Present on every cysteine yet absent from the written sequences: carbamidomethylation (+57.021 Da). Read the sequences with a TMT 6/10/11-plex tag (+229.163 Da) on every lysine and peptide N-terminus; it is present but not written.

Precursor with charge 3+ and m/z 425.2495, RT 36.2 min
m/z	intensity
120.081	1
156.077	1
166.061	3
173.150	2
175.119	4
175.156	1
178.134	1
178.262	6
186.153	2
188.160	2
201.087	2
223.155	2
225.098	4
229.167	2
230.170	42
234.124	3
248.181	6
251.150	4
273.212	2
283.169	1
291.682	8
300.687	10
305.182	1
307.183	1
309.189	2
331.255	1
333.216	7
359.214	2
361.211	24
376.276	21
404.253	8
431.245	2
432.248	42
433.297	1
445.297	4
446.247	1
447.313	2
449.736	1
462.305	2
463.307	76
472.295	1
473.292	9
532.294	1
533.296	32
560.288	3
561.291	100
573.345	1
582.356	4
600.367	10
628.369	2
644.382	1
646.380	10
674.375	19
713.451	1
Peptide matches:
- MAELHSK | near certain
Modified residues: only the fixed ones; Calculated mass: 1272.7266 Da; Bonds covered: 6 of 6
Annotation: [(561.291, "b3"), (463.307, "y2"), (432.248, "b2"), (230.170, "intact tag"), (533.296, "a3"), (361.211, "b1"), (376.276, "y1"), (674.375, "b4"), (300.687, "y3^2+"), (646.380, "a4"), (600.367, "y3"), (291.682, "y3-18^2+"), (404.253, "a2"), (333.216, "a1"), (445.297, "y2-18"), (251.150, "int(LH)"), (225.098, "int(HS)"), (582.356, "y3-18"), (223.155, "y2-18^2+"), (201.087, "int(AE)"), (713.451, "y4"), (449.736, "b6^2+"), (305.182, "y6^3+")]

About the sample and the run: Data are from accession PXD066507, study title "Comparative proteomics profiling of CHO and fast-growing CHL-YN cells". Biological source: Cricetulus griseus. Sample conditions: tmt channels: CHO-K1-IgG cells, CHL-YN-IgG cells, lung tissue (triplicates); fraction: 12. Cleavage enzyme: trypsin. Fragmentation was carried out by HCD, with Orbitrap Fusion Lumos as the instrument.